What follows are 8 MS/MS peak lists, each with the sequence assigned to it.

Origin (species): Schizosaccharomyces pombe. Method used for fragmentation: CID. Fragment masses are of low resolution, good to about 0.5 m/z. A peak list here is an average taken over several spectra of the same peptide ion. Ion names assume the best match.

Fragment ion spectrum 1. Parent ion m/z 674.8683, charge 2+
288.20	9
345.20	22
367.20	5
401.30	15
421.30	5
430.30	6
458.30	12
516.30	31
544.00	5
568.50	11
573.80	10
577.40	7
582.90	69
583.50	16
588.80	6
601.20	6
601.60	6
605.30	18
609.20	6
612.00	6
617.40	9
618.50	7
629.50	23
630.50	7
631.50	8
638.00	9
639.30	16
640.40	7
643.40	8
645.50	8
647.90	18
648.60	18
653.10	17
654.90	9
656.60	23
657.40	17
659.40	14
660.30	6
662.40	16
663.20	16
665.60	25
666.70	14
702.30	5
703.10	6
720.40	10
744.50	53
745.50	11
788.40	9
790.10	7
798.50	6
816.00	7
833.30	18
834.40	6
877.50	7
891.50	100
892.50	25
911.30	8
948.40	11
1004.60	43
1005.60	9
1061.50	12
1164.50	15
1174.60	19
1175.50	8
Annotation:
* 288.20 = y2
* 345.20 = b3
* 401.30 = y3
* 430.30 = a4
* 458.30 = b4
* 516.30 = y4
* 577.40 = a5
* 582.90 = y9++
* 605.30 = b5
* 629.50 = y5
* 630.50 = y5 M+1
* 702.30 = b6-H2O
* 720.40 = b6
* 744.50 = y6
* 745.50 = y6 M+1
* 833.30 = b7
* 834.40 = b7 M+1
* 891.50 = y7
* 892.50 = y7 M+1
* 948.40 = b8
* 1004.60 = y8
* 1005.60 = y8 M+1
* 1061.50 = b9
* 1164.50 = y9
* 1174.60 = b10
* 1175.50 = b10 M+1
Top candidate: IAC[+57.0215]LFDLDLIR
Probability: 0.99
Competing matches: none found
Formula: C61H101N15O17S

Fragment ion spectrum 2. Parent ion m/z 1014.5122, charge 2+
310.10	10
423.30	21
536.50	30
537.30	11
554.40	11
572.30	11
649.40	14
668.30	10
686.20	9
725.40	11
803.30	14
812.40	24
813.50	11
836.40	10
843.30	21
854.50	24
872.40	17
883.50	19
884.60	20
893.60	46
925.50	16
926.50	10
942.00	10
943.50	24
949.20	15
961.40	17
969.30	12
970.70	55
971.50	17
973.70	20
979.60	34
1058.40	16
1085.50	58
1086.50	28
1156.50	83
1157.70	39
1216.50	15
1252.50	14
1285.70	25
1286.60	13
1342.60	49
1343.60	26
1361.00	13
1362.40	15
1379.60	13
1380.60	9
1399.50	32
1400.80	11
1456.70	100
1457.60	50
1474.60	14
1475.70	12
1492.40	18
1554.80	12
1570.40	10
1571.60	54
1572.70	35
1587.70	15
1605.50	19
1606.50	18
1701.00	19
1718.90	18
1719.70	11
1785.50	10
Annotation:
* 310.10 = y2
* 423.30 = y3
* 536.50 = y4
* 554.40 = b5-H2O
* 572.30 = b5
* 649.40 = y5
* 668.30 = b7-H2O
* 686.20 = b7
* 725.40 = b8-H2O
* 812.40 = y6
* 813.50 = y6 M+1
* 872.40 = b9
* 883.50 = y7
* 893.60 = y17++
* 943.50 = b10
* 970.70 = y8
* 1058.40 = b11
* 1085.50 = y9
* 1086.50 = y9 M+1
* 1156.50 = y10
* 1157.70 = y10 M+1
* 1216.50 = b13
* 1285.70 = y11
* 1286.60 = y11 M+1
* 1342.60 = y12
* 1343.60 = y12 M+1
* 1379.60 = b14
* 1380.60 = b14 M+1
* 1399.50 = y13
* 1456.70 = y14
* 1457.60 = y14 M+1
* 1474.60 = b15-H2O
* 1475.70 = b15-H2O M+1
* 1492.40 = b15
* 1571.60 = y15
* 1572.70 = y15 M+1
* 1587.70 = b16-H2O
* 1605.50 = b16
* 1606.50 = b16 M+1
* 1718.90 = b17
Top candidate: IETLDGGGEADSAYILLYK
Probability: 0.99
Competing matches: none found
Formula: C91H142N20O32

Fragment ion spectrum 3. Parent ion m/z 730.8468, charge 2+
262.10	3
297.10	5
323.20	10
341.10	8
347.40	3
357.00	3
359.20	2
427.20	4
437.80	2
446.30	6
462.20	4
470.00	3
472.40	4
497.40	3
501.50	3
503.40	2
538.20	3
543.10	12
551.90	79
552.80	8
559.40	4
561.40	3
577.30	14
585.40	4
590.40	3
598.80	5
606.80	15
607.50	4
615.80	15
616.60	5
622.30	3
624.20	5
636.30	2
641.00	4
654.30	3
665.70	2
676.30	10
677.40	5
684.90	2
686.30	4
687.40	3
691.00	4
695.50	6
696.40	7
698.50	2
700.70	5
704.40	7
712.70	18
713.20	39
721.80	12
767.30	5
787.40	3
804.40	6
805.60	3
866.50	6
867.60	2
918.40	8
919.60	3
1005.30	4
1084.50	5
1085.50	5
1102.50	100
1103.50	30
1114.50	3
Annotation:
* 341.10 = b3-H2O
* 359.20 = b3
* 462.20 = y4
* 543.10 = b5
* 551.90 = y10++
* 577.30 = y5
* 606.80 = y11-H2O++
* 615.80 = y11++
* 676.30 = y6
* 677.40 = y6 M+1
* 721.80 = precursor-H2O++
* 767.30 = b7-H2O
* 787.40 = y7-NH3
* 804.40 = y7
* 805.60 = y7 M+1
* 918.40 = y8
* 919.60 = y8 M+1
* 1084.50 = y10-H2O
* 1102.50 = y10
* 1103.50 = y10 M+1
* 1114.50 = b10
Top candidate: ETQPSNQVDDSLK
Probability: 0.99
Competing matches: none found
Formula: C59H97N17O26

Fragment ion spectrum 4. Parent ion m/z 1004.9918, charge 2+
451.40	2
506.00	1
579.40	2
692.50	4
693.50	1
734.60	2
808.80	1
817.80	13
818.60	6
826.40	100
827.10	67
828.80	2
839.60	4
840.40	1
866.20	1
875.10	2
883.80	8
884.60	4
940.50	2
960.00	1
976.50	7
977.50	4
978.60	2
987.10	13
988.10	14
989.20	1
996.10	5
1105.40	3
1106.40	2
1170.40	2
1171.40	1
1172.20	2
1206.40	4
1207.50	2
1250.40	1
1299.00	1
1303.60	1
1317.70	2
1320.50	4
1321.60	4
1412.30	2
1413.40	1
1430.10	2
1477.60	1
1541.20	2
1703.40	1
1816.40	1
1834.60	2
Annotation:
* 451.40 = y3
* 579.40 = y4
* 692.50 = y5
* 693.50 = y5 M+1
* 734.60 = y11++
* 817.80 = y13-H2O++ or y13-NH3++
* 826.40 = y13++
* 839.60 = y6
* 840.40 = y6 M+1
* 883.80 = y14++
* 976.50 = y7
* 977.50 = y7 M+1
* 996.10 = precursor-H2O++
* 1105.40 = y8
* 1106.40 = y8 M+1
* 1170.40 = b10
* 1171.40 = b10 M+1
* 1206.40 = y9
* 1207.50 = y9 M+1
* 1317.70 = b11
* 1320.50 = y10
* 1321.60 = y10 M+1
Top candidate: EIDPSFNTEHFLQYLR
Probability: 0.99
Competing matches: none found
Formula: C92H133N23O28

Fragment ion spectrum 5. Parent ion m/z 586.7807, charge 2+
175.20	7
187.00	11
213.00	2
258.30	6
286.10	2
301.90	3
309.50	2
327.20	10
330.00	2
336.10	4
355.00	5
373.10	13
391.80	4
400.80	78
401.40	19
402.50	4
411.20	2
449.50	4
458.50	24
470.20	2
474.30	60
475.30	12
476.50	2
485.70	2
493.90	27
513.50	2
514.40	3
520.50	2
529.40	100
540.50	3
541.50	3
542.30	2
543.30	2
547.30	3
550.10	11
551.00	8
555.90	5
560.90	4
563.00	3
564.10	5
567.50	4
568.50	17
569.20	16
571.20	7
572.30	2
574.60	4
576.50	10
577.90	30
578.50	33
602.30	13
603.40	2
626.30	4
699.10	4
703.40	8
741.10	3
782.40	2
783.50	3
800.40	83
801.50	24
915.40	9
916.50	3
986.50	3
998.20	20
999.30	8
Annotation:
* 175.20 = y1
* 187.00 = b2
* 373.10 = b4
* 400.80 = y7++
* 458.50 = y8++
* 470.20 = b5
* 474.30 = y4
* 475.30 = y4 M+1
* 493.90 = y9++
* 529.40 = y10++
* 571.20 = b6
* 572.30 = b6 M+1
* 577.90 = precursor-H2O++
* 602.30 = y5
* 603.40 = y5 M+1
* 703.40 = y6
* 782.40 = y7-H2O
* 800.40 = y7
* 801.50 = y7 M+1
* 915.40 = y8
* 916.50 = y8 M+1
* 986.50 = y9
Top candidate: DAADPTKPSDR
Probability: 0.99
Competing matches: none found
Formula: C47H77N15O20

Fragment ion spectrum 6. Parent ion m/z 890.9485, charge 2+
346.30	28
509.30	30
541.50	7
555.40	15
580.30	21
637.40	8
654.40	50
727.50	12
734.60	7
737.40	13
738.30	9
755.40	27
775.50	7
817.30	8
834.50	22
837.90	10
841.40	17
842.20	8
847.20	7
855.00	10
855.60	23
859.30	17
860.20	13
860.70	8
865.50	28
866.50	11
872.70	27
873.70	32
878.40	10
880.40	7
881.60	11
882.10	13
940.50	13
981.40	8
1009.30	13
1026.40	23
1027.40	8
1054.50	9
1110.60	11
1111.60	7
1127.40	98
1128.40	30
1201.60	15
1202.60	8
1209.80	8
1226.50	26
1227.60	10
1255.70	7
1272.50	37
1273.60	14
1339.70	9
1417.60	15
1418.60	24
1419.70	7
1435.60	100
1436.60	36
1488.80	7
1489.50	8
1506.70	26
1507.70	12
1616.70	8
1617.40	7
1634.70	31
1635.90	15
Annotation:
* 346.30 = y3
* 509.30 = y4
* 555.40 = b5
* 580.30 = y5
* 637.40 = b6-NH3
* 654.40 = b6
* 727.50 = y6 or a7
* 734.60 = y13++
* 737.40 = b7-H2O
* 755.40 = b7
* 841.40 = y7
* 855.60 = y15++
* 865.50 = b8-H2O
* 880.40 = y8-H2O
* 882.10 = precursor-H2O++
* 940.50 = b9
* 1026.40 = y9
* 1027.40 = y9 M+1
* 1054.50 = b10
* 1127.40 = y10
* 1128.40 = y10 M+1
* 1201.60 = b11
* 1202.60 = b11 M+1
* 1226.50 = y11
* 1227.60 = y11 M+1
* 1255.70 = b12-NH3
* 1272.50 = b12
* 1273.60 = b12 M+1
* 1339.70 = y12
* 1417.60 = b13-H2O
* 1418.60 = b13-NH3
* 1419.70 = b13-NH3 M+1
* 1435.60 = b13
* 1436.60 = b13 M+1
* 1488.80 = b14-H2O
* 1506.70 = b14
* 1507.70 = b14 M+1
* 1616.70 = b15-H2O
* 1634.70 = b15
Top candidate: AIEQLVTQGNM[+15.9949]AYAQK
Probability: 0.99
Competing matches: none found
Formula: C76H125N21O26S

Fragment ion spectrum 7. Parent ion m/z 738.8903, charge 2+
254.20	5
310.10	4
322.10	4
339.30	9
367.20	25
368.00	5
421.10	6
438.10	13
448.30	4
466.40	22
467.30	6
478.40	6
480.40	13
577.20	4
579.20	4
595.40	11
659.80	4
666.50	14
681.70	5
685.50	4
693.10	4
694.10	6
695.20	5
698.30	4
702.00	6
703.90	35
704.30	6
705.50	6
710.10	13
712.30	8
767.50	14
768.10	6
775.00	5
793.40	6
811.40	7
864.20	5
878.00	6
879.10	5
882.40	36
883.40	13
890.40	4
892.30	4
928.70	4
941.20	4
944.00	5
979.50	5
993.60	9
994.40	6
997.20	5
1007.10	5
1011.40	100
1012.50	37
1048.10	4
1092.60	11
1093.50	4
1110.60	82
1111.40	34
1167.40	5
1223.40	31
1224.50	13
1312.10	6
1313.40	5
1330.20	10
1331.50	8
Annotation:
* 254.20 = b3
* 310.10 = y2
* 339.30 = a4
* 367.20 = y3 or b4
* 448.30 = b5-H2O
* 466.40 = b5
* 467.30 = b5 M+1
* 480.40 = y4
* 577.20 = b6-H2O
* 595.40 = b6
* 666.50 = y5
* 710.10 = b7 or y12++
* 767.50 = y6
* 793.40 = b8-H2O
* 811.40 = b8
* 882.40 = y7
* 883.40 = y7 M+1
* 979.50 = b9-H2O
* 993.60 = y8-H2O
* 1011.40 = y8
* 1012.50 = y8 M+1
* 1092.60 = b10-H2O or y9-H2O
* 1110.60 = y9 or b10
* 1223.40 = y10
* 1224.50 = y10 M+1
Top candidate: GPVLVEDTWLGYK
Probability: 0.99
Competing matches: none found
Formula: C70H105N15O20

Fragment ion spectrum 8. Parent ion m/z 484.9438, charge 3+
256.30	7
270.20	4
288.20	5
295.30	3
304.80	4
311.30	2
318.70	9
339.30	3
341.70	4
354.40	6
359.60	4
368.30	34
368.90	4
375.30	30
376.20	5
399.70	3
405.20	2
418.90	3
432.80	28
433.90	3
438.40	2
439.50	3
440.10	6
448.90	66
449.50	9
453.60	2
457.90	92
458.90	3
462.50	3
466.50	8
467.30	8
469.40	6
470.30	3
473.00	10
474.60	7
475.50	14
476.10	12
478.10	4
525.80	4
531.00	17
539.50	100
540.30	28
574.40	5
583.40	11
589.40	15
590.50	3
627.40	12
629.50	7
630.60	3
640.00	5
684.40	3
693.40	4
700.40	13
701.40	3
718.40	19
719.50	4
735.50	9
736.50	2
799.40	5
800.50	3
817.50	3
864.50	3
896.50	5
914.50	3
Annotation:
* 288.20 = y2
* 318.70 = b6++
* 368.30 = b7++
* 375.30 = y3
* 376.20 = y3 M+1
* 432.80 = b8++
* 448.90 = y8-H2O++
* 457.90 = y8++
* 531.00 = b10-H2O++
* 539.50 = b5 or b10++
* 583.40 = b11++
* 589.40 = y5
* 590.50 = y5 M+1
* 640.00 = b12++
* 718.40 = y6
* 719.50 = y6 M+1
* 735.50 = b7
* 736.50 = b7 M+1
* 817.50 = y7
* 864.50 = b8
* 914.50 = y8
Top candidate: GREPVPVETLSIR
Probability: 0.99
Competing matches: none found
Formula: C63H109N19O20